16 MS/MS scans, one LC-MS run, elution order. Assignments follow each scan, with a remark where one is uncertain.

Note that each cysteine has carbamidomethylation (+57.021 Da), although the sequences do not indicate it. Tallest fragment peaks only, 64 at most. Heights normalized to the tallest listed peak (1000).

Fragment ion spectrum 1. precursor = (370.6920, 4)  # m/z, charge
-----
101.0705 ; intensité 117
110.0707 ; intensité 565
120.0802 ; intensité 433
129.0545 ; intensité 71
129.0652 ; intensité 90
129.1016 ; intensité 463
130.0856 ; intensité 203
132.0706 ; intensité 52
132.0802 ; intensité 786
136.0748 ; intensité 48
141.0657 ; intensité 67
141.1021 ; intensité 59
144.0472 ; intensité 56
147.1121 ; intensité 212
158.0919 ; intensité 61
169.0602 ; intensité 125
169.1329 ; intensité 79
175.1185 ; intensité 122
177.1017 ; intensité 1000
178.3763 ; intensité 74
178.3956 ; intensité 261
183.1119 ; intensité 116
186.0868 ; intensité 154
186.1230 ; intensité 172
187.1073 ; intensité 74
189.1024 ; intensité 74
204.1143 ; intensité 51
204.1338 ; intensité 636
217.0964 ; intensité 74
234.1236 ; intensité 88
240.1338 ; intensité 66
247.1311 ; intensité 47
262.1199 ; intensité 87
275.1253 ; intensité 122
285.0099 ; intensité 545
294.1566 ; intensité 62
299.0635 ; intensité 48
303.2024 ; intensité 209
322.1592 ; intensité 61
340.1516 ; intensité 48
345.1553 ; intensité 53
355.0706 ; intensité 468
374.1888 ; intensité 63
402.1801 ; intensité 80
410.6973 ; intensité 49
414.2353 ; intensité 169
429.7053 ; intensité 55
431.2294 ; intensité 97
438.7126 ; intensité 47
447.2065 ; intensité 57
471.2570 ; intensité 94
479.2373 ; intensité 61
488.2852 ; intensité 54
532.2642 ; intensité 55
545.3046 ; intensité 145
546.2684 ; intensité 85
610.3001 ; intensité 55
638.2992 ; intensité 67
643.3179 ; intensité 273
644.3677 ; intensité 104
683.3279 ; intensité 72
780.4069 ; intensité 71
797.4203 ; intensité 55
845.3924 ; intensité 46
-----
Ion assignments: {"136.0748": "immonium Y", "158.0919": "y1-NH3", "175.1185": "y1", "186.1230": "b2", "402.1801": "b7-NH3^2", "410.6973": "b7^2", "414.2353": "b4", "532.2642": "y4"}
Candidates:
1) KGDIYNEKELDR: 90%
Calculated monoisotopic mass: 1478.7365 Da | From protein: Cadherin-5 (CDH5, P33151) | Observed mass: 1478.739 Da

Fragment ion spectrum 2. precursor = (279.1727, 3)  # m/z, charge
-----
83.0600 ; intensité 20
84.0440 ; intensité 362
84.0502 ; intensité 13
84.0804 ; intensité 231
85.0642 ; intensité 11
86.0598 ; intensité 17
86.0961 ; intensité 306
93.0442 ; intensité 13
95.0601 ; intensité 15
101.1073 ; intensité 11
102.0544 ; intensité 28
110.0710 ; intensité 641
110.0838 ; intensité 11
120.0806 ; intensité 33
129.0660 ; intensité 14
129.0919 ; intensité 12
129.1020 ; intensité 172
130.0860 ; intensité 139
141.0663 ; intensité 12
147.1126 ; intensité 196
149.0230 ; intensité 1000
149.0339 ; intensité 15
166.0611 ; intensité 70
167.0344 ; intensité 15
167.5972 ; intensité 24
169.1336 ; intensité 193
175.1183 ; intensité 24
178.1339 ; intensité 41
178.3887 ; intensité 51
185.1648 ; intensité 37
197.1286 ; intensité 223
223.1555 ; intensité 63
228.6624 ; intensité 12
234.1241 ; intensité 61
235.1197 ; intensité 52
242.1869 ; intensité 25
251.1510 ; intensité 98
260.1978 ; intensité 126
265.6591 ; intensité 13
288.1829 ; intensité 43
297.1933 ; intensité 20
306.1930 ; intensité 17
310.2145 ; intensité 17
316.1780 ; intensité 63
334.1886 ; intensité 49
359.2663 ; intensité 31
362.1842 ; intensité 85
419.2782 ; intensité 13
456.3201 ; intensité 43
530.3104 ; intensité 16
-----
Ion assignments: {"84.0440": "immonium E-H2O", "84.0804": "immonium K-NH3", "86.0961": "immonium L/I", "101.1073": "immonium K", "102.0544": "a1", "110.0710": "immonium H", "129.1020": "y1-H2O", "130.0860": "y1-NH3", "147.1126": "y1", "228.6624": "y4^2", "242.1869": "y2-H2O", "260.1978": "y2", "297.1933": "y5^2", "310.2145": "internal PVL", "334.1886": "internal HPV", "359.2663": "y3", "362.1842": "b3-H2O", "456.3201": "y4"}
Candidates:
1) ELHPVLK: 99%
Calculated monoisotopic mass: 834.4963 Da | From protein: Filaggrin-2 (FLG2, Q5D862) | Observed mass: 834.496 Da

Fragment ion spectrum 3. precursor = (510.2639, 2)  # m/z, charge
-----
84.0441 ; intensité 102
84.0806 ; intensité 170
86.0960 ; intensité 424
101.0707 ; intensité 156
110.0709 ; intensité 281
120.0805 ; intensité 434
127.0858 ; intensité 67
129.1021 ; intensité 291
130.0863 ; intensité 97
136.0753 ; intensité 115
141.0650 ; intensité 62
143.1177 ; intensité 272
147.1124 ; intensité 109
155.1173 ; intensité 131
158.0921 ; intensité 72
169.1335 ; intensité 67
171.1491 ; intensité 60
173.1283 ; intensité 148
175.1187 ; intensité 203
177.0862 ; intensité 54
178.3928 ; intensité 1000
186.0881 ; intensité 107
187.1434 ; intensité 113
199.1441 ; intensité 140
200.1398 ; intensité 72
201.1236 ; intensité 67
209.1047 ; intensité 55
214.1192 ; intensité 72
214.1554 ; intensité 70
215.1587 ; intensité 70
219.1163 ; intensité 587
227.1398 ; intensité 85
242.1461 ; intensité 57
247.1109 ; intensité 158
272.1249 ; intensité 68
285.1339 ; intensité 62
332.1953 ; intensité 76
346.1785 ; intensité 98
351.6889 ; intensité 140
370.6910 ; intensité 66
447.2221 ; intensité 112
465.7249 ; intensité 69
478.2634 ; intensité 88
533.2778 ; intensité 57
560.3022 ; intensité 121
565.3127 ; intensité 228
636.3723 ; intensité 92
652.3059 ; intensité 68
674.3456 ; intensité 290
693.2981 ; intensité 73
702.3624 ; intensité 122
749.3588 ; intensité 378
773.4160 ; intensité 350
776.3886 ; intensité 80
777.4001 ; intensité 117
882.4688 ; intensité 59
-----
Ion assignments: {"84.0806": "immonium K-NH3", "86.0960": "immonium L/I", "129.1021": "y1-H2O", "130.0863": "y1-NH3", "147.1124": "y1", "200.1398": "y2-H2O", "201.1236": "y2-NH3", "219.1163": "a2", "247.1109": "b2", "332.1953": "y3", "346.1785": "b3", "447.2221": "y4", "478.2634": "p-CH4SO^2", "560.3022": "y5", "674.3456": "y6", "773.4160": "y7"}
Candidates:
1) M[Oxidation]VVNIDNAK: 99%
Calculated monoisotopic mass: 1018.5117 Da | From protein: Keratin, type I cuticular Ha2 (KRT32, Q14532) | Observed mass: 1018.513 Da

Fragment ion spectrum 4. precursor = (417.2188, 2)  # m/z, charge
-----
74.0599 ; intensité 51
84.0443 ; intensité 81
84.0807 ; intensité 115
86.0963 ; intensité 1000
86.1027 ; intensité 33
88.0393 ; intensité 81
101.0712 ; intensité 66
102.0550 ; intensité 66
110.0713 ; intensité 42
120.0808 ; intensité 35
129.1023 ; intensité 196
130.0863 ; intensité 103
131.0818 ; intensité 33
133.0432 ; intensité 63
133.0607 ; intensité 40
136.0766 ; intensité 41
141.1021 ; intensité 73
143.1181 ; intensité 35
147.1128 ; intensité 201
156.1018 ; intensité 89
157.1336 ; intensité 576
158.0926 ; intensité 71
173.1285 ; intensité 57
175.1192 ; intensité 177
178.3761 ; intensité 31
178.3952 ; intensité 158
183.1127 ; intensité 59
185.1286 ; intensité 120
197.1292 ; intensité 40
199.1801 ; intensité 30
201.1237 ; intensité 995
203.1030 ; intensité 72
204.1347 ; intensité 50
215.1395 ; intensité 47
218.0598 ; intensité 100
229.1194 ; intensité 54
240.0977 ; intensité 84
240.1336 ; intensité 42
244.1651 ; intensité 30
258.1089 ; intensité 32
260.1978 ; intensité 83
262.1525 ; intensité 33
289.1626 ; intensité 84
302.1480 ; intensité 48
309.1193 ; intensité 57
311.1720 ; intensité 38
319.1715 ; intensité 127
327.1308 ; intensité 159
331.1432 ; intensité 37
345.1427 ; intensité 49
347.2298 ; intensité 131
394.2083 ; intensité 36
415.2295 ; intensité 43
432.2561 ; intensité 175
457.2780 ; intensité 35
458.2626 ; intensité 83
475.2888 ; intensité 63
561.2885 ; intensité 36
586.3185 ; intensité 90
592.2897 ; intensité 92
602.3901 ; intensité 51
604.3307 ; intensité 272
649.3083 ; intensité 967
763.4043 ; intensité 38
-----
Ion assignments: {"86.0963": "immonium L/I", "133.0432": "immonium C(cam)", "157.1336": "a2", "158.0926": "y1-NH3", "175.1192": "y1", "185.1286": "b2", "218.0598": "internal GC", "262.1525": "y2", "302.1480": "y3-NH3", "319.1715": "y3", "331.1432": "internal LGC", "415.2295": "y4-NH3", "432.2561": "y4", "592.2897": "y5", "649.3083": "y6"}
Candidates:
1) ALGCLGSR: 99%
Calculated monoisotopic mass: 832.4225 Da | From protein: Keratin, type II cuticular Hb2 (KRT82, Q9NSB4) | Observed mass: 832.423 Da

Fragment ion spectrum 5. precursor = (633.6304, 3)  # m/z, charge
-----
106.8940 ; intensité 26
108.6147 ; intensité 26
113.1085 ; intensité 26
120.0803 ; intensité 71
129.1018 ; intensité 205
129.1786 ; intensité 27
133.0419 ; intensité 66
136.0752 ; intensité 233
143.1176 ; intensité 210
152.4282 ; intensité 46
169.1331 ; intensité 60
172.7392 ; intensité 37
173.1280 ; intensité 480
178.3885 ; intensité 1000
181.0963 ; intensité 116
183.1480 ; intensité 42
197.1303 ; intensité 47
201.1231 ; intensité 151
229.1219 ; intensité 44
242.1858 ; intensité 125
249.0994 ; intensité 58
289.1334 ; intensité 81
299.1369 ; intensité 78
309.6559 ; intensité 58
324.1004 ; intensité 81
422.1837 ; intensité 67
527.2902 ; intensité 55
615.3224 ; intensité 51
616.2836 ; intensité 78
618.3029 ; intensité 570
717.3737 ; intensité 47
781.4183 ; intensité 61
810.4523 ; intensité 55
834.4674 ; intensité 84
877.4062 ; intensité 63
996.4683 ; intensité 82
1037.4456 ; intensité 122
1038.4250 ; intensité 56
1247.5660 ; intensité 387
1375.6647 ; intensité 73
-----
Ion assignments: {"133.0419": "immonium C(cam)", "136.0752": "immonium Y", "169.1331": "internal VP-CO", "173.1280": "a2", "197.1303": "internal VP", "201.1231": "b2", "289.1334": "internal CK", "309.6559": "y5^2", "324.1004": "internal YC", "422.1837": "y3", "618.3029": "y5", "717.3737": "y6", "877.4062": "y7", "1037.4456": "y8", "1247.5660": "y10", "1375.6647": "y11"}
Candidates:
1) TVYCKPICCVPVCSR: 99%
Calculated monoisotopic mass: 1897.8671 Da | From protein: Keratin-associated protein 10-11 (KRTAP10-11, P60412) | Observed mass: 1897.869 Da

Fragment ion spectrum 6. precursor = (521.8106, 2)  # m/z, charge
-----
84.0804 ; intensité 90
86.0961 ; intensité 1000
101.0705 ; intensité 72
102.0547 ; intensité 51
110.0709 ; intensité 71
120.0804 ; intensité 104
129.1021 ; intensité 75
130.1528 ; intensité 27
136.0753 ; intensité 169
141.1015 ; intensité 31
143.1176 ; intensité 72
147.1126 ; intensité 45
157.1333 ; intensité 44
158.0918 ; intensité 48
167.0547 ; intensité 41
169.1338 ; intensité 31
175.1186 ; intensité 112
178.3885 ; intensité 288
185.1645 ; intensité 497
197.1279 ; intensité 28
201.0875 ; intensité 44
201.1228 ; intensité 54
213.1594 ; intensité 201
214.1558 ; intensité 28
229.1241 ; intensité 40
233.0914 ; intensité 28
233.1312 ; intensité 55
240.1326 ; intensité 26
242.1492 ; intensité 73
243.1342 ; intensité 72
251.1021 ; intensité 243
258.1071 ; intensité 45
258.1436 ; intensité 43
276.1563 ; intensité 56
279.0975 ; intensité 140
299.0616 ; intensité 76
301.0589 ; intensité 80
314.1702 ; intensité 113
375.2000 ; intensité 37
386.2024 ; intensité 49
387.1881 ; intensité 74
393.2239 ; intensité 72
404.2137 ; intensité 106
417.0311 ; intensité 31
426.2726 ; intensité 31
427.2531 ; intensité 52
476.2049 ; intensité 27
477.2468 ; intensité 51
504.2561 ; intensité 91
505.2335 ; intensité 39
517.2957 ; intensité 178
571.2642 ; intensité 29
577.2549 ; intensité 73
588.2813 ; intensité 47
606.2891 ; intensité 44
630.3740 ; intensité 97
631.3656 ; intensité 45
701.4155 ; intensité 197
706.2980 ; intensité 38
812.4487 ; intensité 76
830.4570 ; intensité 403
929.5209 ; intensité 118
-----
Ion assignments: {"84.0804": "immonium K-NH3", "86.0961": "immonium L/I", "101.0705": "immonium Q", "102.0547": "immonium E", "129.1021": "y1-H2O", "147.1126": "y1", "185.1645": "a2", "201.0875": "internal EA", "213.1594": "b2", "214.1558": "internal LQ-CO", "242.1492": "internal LQ", "258.1071": "internal QE", "258.1436": "y2-H2O", "276.1563": "y2", "314.1702": "internal EAI", "386.2024": "y3-H2O", "387.1881": "y3-NH3", "404.2137": "y3", "426.2726": "internal AILQ", "427.2531": "internal EAIL", "517.2957": "y4", "630.3740": "y5", "701.4155": "y6", "812.4487": "y7-H2O", "830.4570": "y7", "929.5209": "y8"}
Candidates:
1) IVEAILQEK: 99%
Calculated monoisotopic mass: 1041.6070 Da | From protein: Epidermal retinol dehydrogenase 2 (SDR16C5, Q8N3Y7) | Observed mass: 1041.607 Da

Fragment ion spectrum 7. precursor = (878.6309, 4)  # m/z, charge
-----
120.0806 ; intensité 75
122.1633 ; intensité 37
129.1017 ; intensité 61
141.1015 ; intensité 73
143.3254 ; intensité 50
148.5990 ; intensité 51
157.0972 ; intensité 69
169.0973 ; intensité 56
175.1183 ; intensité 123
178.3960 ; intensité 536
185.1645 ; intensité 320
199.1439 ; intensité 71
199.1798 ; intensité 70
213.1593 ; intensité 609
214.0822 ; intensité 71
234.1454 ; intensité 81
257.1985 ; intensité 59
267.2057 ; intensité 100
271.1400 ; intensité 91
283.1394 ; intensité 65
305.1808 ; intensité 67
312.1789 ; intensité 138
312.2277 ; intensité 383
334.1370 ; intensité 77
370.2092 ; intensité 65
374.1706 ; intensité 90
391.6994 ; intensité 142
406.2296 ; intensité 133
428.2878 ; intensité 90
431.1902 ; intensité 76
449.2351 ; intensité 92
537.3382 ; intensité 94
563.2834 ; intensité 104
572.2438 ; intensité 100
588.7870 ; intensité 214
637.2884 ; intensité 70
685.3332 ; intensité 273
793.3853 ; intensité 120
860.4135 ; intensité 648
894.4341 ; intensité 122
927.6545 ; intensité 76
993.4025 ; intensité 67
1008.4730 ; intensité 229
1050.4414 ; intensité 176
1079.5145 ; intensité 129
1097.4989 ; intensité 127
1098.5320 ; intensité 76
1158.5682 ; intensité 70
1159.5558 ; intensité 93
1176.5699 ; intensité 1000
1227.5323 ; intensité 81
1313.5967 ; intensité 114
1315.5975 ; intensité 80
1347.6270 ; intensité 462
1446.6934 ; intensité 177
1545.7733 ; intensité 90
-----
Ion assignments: {"120.0806": "immonium F", "157.0972": "a2", "175.1183": "y1", "312.1789": "y2", "449.2351": "y3", "563.2834": "y4", "572.2438": "b5", "685.3332": "b6", "993.4025": "y19-NH3^2", "1050.4414": "y20^2", "1097.4989": "y9", "1313.5967": "y11"}
Candidates:
1) SPVQCLPPASSGCAPSSGGCGPSSEGGCFLNHHR: 90%
Calculated monoisotopic mass: 3510.4922 Da | From protein: Late cornified envelope protein 3D (LCE3D, Q9BYE3) | Observed mass: 3510.494 Da

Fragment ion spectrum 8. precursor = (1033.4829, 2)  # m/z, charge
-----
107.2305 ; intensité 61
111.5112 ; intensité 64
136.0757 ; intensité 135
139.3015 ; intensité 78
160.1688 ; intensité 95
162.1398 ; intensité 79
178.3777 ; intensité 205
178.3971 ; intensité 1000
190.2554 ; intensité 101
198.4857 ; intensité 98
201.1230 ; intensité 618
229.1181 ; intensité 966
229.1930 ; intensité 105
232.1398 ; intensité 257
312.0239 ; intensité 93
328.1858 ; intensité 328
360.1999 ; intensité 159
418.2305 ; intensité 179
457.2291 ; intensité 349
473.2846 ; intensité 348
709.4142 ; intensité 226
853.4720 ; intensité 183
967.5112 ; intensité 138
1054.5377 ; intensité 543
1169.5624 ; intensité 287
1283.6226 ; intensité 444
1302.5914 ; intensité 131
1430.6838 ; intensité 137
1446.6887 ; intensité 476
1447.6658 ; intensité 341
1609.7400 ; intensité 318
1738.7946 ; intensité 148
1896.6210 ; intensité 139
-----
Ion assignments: {"136.0757": "immonium Y", "201.1230": "a2", "229.1181": "b2", "232.1398": "y2", "328.1858": "b3", "360.1999": "y3", "457.2291": "b4", "473.2846": "y4", "709.4142": "y6", "853.4720": "y8", "967.5112": "y9", "1054.5377": "y10", "1169.5624": "y11", "1283.6226": "y12", "1446.6887": "y13", "1609.7400": "y14", "1738.7946": "y15"}
Candidates:
1) DIVEYYNDSNGSHVLQGR: 99%
Calculated monoisotopic mass: 2064.9501 Da | From protein: Zinc-alpha-2-glycoprotein (AZGP1, P25311) | Observed mass: 2064.951 Da

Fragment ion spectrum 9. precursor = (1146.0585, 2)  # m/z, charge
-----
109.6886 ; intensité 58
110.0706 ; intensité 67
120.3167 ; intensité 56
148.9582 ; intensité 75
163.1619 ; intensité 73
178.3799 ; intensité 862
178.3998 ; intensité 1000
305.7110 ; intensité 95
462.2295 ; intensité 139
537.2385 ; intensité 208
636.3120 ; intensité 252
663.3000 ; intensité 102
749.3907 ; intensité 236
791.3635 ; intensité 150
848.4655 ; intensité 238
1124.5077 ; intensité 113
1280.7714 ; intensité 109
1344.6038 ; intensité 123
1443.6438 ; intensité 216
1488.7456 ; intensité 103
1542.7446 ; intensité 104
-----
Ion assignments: {"110.0706": "immonium H", "462.2295": "y4", "537.2385": "b5", "636.3120": "b6", "663.3000": "y6", "749.3907": "b7", "791.3635": "y8", "848.4655": "b8", "1124.5077": "y11", "1344.6038": "y13", "1443.6438": "y14", "1542.7446": "y15"}
Candidates:
1) NLDHGVLVVGYGFEGANSNNSK: 90%
Calculated monoisotopic mass: 2290.0978 Da | From protein: Cathepsin L2 (CTSV, O60911) | Observed mass: 2290.102 Da

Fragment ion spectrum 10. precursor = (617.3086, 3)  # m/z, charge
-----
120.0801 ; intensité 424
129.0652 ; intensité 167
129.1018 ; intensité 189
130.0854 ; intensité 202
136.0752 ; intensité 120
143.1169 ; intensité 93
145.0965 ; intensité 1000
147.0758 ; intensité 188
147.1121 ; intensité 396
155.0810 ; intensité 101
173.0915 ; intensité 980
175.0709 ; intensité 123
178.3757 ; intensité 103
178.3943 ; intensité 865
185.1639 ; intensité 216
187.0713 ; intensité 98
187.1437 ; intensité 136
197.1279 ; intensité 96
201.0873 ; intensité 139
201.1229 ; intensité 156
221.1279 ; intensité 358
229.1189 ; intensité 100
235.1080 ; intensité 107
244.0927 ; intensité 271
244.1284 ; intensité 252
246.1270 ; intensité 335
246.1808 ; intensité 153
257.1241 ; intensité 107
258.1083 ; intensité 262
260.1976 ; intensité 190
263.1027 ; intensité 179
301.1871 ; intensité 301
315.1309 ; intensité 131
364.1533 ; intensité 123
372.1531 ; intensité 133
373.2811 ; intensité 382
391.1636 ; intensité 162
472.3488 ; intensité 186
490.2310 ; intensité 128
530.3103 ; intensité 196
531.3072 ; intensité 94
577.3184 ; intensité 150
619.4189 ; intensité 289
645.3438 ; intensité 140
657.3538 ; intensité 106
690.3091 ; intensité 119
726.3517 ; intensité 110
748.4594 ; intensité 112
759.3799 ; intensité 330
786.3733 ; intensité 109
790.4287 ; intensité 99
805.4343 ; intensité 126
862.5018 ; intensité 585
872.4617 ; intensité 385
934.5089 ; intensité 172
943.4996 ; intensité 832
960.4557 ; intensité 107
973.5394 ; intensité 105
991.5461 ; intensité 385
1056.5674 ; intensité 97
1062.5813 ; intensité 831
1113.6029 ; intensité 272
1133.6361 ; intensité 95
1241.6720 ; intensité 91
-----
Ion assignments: {"129.1018": "y1-H2O", "130.0854": "y1-NH3", "147.1121": "y1", "187.1437": "y3^2", "257.1241": "b2", "260.1976": "y2", "373.2811": "y3", "786.3733": "b8"}
Candidates:
1) QQNSSVAAPM[Oxidation]M[Oxidation]VSNILK: 60%
Observed mass: 1848.904 Da
Likely interfering peptide: TAAENEFVLLK [z=2] - b2 173.0915, b3 244.1284, y4 472.3488, y5 619.4189, y6 748.4594, y7 862.5018, y8 991.5461, y9 1062.5813

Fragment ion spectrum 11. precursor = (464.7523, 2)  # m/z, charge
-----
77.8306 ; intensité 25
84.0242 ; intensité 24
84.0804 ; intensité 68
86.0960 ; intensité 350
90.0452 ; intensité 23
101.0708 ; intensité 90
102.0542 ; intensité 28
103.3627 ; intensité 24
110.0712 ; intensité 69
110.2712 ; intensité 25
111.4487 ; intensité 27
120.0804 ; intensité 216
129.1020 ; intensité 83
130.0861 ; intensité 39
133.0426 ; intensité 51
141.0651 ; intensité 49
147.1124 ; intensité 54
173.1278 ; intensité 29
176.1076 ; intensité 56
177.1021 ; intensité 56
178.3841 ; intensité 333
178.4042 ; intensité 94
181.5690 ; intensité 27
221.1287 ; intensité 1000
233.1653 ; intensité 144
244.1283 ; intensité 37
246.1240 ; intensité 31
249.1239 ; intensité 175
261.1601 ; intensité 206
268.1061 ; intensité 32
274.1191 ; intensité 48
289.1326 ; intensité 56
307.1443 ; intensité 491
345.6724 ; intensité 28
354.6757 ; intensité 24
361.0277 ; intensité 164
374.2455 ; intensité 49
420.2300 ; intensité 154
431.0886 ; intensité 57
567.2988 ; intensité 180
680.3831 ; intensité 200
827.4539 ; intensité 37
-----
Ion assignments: {"84.0804": "immonium K-NH3", "86.0960": "immonium L/I", "120.0804": "immonium F", "129.1020": "y1-H2O", "130.0861": "y1-NH3", "133.0426": "immonium C(cam)", "147.1124": "y1", "221.1287": "a2", "233.1653": "internal FL-CO", "249.1239": "b2", "261.1601": "internal FL", "289.1326": "y2-H2O", "307.1443": "y2", "374.2455": "internal LFI", "420.2300": "y3", "567.2988": "y4", "680.3831": "y5", "827.4539": "y6"}
Candidates:
1) TFLFICK: 99%
Calculated monoisotopic mass: 927.4888 Da | From protein: C-type lectin domain family 4 member K (CD207, Q9UJ71) | Observed mass: 927.490 Da

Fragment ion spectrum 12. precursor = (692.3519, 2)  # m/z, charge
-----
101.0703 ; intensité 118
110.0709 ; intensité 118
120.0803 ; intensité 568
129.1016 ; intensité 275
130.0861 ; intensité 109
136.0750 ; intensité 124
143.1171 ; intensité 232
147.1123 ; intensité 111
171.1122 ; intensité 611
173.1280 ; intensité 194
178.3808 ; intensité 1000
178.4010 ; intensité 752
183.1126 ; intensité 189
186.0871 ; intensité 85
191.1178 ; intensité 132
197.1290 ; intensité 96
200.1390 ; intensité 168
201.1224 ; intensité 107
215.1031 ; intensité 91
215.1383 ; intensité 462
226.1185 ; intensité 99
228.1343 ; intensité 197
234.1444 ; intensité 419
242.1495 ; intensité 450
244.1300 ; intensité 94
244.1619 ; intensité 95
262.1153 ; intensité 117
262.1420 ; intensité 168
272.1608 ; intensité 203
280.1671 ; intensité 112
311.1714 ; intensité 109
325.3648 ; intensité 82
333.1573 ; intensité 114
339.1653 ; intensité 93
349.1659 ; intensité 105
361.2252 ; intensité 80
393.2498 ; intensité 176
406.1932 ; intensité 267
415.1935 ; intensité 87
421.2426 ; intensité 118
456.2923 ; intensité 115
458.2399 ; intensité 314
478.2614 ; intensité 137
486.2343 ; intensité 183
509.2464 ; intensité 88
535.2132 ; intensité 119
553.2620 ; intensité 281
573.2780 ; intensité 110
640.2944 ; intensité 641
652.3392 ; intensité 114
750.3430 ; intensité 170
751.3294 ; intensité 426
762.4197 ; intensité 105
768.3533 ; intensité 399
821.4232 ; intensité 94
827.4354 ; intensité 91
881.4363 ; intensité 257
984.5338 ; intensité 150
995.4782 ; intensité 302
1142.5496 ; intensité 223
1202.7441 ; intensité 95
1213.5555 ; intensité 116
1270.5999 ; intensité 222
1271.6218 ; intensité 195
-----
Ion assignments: {"101.0703": "immonium Q", "120.0803": "immonium F", "129.1016": "y1-H2O", "130.0861": "y1-NH3", "143.1171": "a2", "147.1123": "y1", "171.1122": "b2", "200.1390": "internal NI-CO", "228.1343": "internal NI", "234.1444": "y2", "242.1495": "b3", "333.1573": "internal AFN", "349.1659": "y3", "406.1932": "y4", "486.2343": "b5-NH3", "553.2620": "y5", "640.2944": "y6", "750.3430": "y7-H2O", "751.3294": "y7-NH3", "768.3533": "y7", "881.4363": "y8", "995.4782": "y9", "1142.5496": "y10", "1270.5999": "y12"}
Candidates:
1) IGAFNIQSFGDSK: 99%
Calculated monoisotopic mass: 1382.6830 Da | From protein: Deoxyribonuclease-1-like 2 (DNASE1L2, Q92874) | Observed mass: 1382.689 Da

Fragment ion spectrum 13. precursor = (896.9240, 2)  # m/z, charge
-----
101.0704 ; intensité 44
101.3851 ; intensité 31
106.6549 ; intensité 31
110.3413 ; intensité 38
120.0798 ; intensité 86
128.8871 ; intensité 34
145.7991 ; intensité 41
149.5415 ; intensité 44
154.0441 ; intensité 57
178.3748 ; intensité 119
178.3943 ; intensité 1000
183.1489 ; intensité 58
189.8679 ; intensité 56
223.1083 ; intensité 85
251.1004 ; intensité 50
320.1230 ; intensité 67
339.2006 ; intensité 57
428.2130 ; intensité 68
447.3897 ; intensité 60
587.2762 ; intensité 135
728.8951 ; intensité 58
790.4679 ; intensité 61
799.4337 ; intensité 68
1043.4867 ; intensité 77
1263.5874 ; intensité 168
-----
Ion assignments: {"120.0798": "immonium F", "320.1230": "b3", "587.2762": "b6", "799.4337": "y7", "1043.4867": "y9", "1263.5874": "y11"}
Candidates:
1) FGDPLGYEDVIPEADR: 90%
Calculated monoisotopic mass: 1791.8315 Da | From protein: Integrin alpha-M (ITGAM, P11215) | Observed mass: 1791.833 Da

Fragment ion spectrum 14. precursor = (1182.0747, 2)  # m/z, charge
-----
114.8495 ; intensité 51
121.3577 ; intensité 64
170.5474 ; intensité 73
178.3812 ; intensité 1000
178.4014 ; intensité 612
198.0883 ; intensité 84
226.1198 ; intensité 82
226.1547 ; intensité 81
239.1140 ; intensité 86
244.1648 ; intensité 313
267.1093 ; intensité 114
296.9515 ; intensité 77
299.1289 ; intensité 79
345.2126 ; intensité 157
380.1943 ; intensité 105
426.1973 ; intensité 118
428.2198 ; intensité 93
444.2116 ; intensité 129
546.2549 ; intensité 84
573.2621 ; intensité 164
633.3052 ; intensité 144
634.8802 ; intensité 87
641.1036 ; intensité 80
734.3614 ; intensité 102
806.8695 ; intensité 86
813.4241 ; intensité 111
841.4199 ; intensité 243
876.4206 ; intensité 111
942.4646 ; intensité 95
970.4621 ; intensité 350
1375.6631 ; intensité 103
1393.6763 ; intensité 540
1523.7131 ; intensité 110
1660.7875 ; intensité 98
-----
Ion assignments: {"226.1547": "y2-H2O", "239.1140": "internal HE-CO", "244.1648": "y2", "267.1093": "internal HE", "345.2126": "y3", "380.1943": "internal LHE", "426.1973": "b4-H2O", "444.2116": "b4", "573.2621": "b5-H2O", "633.3052": "y5", "734.3614": "y6", "813.4241": "a7", "841.4199": "b7", "876.4206": "y8", "942.4646": "a8", "970.4621": "b8", "1375.6631": "y13-H2O", "1393.6763": "y13"}
Candidates:
1) DLNTFLHEPFSSVAATCQTPK: 90%
Calculated monoisotopic mass: 2362.1263 Da | From protein: Ribonuclease 7 (RNASE7, Q9H1E1) | Observed mass: 2362.135 Da

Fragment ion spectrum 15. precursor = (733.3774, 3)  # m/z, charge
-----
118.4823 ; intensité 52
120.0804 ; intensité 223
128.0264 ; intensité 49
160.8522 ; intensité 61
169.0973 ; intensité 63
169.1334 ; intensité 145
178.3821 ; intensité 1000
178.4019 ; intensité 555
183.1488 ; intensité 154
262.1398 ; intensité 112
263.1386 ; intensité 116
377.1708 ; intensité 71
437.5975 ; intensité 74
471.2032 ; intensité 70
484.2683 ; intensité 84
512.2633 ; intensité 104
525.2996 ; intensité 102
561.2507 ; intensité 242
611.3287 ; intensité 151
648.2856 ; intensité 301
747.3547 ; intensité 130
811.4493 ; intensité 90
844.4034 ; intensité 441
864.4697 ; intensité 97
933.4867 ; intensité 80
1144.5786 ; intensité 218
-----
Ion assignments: {"120.0804": "immonium F", "262.1398": "y2", "377.1708": "y3", "484.2683": "a4", "512.2633": "b4", "561.2507": "y5", "611.3287": "b5", "648.2856": "y6", "747.3547": "y7", "811.4493": "b7", "844.4034": "y8", "864.4697": "b8-H2O", "1144.5786": "b10"}
Candidates:
1) VQFHVLSAFDPLPVSPSDDK: 99%
Calculated monoisotopic mass: 2197.1055 Da | From protein: N-fatty-acyl-amino acid synthase/hydrolase PM20D1 (PM20D1, Q6GTS8) | Observed mass: 2197.110 Da

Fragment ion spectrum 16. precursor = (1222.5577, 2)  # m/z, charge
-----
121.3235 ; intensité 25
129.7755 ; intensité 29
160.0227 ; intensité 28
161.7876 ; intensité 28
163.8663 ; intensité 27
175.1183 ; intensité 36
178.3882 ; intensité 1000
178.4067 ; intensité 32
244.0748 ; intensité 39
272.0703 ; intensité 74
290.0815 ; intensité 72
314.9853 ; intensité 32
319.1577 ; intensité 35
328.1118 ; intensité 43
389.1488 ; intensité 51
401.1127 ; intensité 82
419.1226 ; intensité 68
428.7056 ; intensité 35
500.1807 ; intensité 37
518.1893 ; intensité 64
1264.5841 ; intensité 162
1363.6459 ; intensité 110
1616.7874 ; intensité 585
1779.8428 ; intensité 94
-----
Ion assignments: {"175.1183": "y1", "272.0703": "b2-H2O", "290.0815": "b2", "389.1488": "internal CEV", "401.1127": "b3-H2O", "419.1226": "b3", "500.1807": "b4-H2O", "518.1893": "b4", "1264.5841": "y11", "1363.6459": "y12", "1616.7874": "y15", "1779.8428": "y16"}
Candidates:
1) ECEVFYPGVVTNNMICAGLDR: 90%
Calculated monoisotopic mass: 2443.0970 Da | From protein: Kallikrein-10 (KLK10, O43240) | Observed mass: 2443.101 Da

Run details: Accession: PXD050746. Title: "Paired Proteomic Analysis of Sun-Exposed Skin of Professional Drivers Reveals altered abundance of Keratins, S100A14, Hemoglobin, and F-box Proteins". Derived from Homo sapiens. Digestion protease: trypsin. For these measurements the instrument was Orbitrap Fusion Lumos and fragmentation was done by HCD.